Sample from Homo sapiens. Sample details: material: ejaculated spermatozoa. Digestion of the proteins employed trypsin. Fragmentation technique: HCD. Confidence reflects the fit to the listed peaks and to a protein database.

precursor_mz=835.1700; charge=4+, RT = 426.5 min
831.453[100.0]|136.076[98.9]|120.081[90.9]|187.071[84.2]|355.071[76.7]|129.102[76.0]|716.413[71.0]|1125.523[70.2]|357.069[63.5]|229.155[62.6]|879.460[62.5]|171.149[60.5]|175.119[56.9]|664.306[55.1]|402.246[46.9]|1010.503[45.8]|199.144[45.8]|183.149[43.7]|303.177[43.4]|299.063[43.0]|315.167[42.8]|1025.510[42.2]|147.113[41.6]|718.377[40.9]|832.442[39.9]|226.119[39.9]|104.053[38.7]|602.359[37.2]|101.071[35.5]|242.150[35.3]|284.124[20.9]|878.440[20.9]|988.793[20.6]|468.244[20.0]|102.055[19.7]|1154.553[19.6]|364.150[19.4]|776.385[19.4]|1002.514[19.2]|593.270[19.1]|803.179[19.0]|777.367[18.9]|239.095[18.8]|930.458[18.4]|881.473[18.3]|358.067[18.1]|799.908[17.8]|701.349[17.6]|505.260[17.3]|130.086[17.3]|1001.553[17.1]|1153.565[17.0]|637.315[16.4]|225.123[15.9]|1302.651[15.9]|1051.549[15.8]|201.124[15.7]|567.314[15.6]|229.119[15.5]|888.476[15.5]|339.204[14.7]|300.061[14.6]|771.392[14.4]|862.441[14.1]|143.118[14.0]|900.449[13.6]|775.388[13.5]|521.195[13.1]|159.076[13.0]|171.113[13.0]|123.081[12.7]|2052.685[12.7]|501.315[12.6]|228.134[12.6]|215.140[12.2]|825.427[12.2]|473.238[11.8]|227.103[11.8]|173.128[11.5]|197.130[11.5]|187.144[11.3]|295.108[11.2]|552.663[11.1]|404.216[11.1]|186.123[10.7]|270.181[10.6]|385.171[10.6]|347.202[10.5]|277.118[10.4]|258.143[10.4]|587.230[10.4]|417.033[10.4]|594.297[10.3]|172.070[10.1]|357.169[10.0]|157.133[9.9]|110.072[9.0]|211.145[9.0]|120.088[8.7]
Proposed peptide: LQDFEEEVKPIGNVVTEATLDMYNTVVQR
Estimated probability: 0.90
Lower-ranked matches: none in contention
Elemental formula: C146H233N37O50S
Monoisotopic mass: 3336.6548 Da
Mass error: -1.2 ppm
Cleavages seen: 11 of 28
From protein: Dynein axonemal heavy chain 2 (DNAH2, Q9P225)
Taxon: Homo sapiens
Observed mass: 3336.651 Da
Residues whose order the peaks leave open: L1-Q2, D3-V14, V15-L20
Assigned peaks: 101.07 is imm Q | 102.06 is imm E | 104.05 is imm M | 120.08 is imm F | 136.08 is imm Y | 175.12 is y1 | 225.12 is b2-NH3 | 242.15 is b2 | 303.18 is y2 | 315.17 is internal-NTV | 402.25 is y3 | 501.32 is y4 | 602.36 is y5 | 716.41 is y6 | 799.91 is b14^2 | 862.44 is y7-NH3 | 879.46 is y7 | 1010.50 is y8 | 1125.52 is y9 | 1302.65 is b23-H2O^2